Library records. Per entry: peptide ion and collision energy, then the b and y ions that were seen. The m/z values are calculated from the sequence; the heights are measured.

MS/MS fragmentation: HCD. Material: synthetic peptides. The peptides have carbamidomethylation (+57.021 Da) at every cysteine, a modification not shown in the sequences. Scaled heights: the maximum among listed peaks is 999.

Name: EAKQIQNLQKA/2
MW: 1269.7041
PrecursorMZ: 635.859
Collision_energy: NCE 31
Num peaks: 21
201.087 97 b2
218.150 999 y2
329.182 244 b3
346.208 207 y3
406.717 49 b7++
457.241 280 b4
459.293 171 y4
463.259 73 b8++
535.819 536 y9++
570.325 280 b5
571.338 256 y10++
573.336 280 y5
591.336 110 b10++
698.383 158 b6
701.394 402 y6
812.426 146 b7
814.478 536 y7
925.510 329 b8
942.537 524 y8
1053.569 305 b9
1070.632 134 y9

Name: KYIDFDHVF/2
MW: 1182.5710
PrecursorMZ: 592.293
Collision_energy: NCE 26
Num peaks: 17
166.086 50 y1
265.155 150 y2
292.166 100 b2
402.214 80 y3
405.250 60 b3
460.219 999 b7++
509.753 729 b8++
517.241 40 y4
520.277 70 b4
664.309 100 y5
667.345 30 b5
779.336 190 y6
782.372 170 b6
892.420 340 y7
919.431 519 b7
1018.499 20 b8
1055.483 410 y8

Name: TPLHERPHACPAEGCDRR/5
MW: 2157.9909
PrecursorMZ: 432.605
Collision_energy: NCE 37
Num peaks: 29
166.114 999 y2++
175.119 719 y1
199.108 90 b2
223.627 60 y3++
303.642 40 y4++
320.815 60 y8+++
331.220 470 y2
332.153 679 y5++
396.674 420 y6++
432.193 569 y7++
443.524 60 y11+++
449.251 50 b4
475.875 60 y12+++
480.719 959 y8++
484.757 120 b8++
520.275 120 b9++
527.909 120 y13+++
560.735 120 y9++
570.923 220 y14+++
571.924 60 b15+++
596.253 190 y10++
600.291 40 b10++
616.609 320 y15+++
654.304 170 y16+++
663.299 40 y5
664.783 80 y11++
713.309 180 y12++
792.342 60 y6
960.432 50 y8

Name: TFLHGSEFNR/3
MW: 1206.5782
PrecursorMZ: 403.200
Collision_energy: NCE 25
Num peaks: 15
175.119 30 y1
218.619 20 y3++
249.123 90 b2
250.137 20 b4++
289.162 90 y2
423.696 999 y7++
436.230 210 y3
480.238 669 y8++
553.773 599 y9++
565.273 70 y4
643.320 20 b6
652.305 90 y5
709.326 659 y6
772.362 30 b7
846.385 100 y7

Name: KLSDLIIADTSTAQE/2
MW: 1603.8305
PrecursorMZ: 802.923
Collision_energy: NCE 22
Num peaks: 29
148.060 60 y1
242.186 30 b2
276.119 999 y2
329.218 30 b3
347.156 290 y3
444.245 60 b4
448.204 160 y4
485.284 10 b9++
535.236 130 y5
535.808 80 b10++
557.329 180 b5
579.324 10 b11++
629.848 50 b12++
636.284 150 y6
665.367 110 b13++
670.413 879 b6
729.396 280 b14++
751.310 180 y7
783.497 899 b7
822.348 420 y8
854.535 360 b8
935.432 310 y9
969.562 160 b9
1048.516 40 y10
1070.609 130 b10
1157.641 130 b11
1258.689 180 b12
1329.726 440 b13
1457.785 20 b14

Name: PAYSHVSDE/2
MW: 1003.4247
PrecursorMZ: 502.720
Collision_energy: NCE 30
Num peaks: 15
148.060 559 y1
169.097 929 b2
263.087 460 y2
278.629 569 b5++
328.164 410 b6++
332.160 230 b3
350.119 360 y3
371.680 549 b7++
429.193 999 b8++
449.188 290 y4
556.251 679 b5
586.247 240 y5
655.320 519 b6
836.342 609 y7
907.379 829 y8

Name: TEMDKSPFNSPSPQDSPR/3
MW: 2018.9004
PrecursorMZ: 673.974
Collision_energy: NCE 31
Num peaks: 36
175.119 60 y1
231.098 759 b2
272.172 120 y2
350.175 689 y6++
359.204 300 y3
362.138 30 b3
393.691 60 y7++
442.217 250 y8++
474.231 140 y4
477.165 40 b4
485.733 60 y9++
525.732 20 b9++
569.248 30 b10++
602.289 130 y5
605.260 40 b5
616.289 20 y11++
664.815 100 y12++
692.292 130 b6
699.342 879 y6
708.331 20 y13++
772.379 60 y14++
786.374 360 y7
789.345 20 b7
829.892 50 y15++
883.427 999 y8
895.412 190 y16++
936.413 70 b8
959.934 20 y17++
970.459 220 y9
1050.456 60 b9
1084.502 120 y10
1137.488 60 b10
1231.570 20 y11
1321.573 20 b12
1328.623 110 y12
1415.655 30 y13